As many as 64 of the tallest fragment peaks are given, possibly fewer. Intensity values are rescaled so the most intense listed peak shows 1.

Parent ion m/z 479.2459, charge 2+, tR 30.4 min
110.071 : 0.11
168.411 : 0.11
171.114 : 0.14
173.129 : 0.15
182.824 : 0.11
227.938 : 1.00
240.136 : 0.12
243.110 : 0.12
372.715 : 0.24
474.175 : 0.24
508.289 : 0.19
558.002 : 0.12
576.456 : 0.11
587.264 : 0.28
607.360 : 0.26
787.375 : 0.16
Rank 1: VASLLGC[Propionamide]SH
Conf.: fair
Peak assignments: 587.264: y5 | 474.175: y4 | 787.375: y7 | 171.114: b2 | 240.136: b3-H2O | 243.110: y2 | 110.071: imm(H)

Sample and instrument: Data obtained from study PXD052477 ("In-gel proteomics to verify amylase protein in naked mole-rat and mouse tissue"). Species in the dataset: Mus musculus and Heterocephalus glaber. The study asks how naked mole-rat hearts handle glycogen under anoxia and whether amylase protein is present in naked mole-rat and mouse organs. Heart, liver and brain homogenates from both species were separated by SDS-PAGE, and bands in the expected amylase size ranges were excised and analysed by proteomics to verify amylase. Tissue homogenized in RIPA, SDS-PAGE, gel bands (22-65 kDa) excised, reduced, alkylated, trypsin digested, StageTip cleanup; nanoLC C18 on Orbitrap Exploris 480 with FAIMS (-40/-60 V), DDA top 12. Sample conditions: extract: in-gel tryptic digest. The digestion used trypsin. Mass spectrometer: Orbitrap Exploris 480. Fragmentation method: HCD.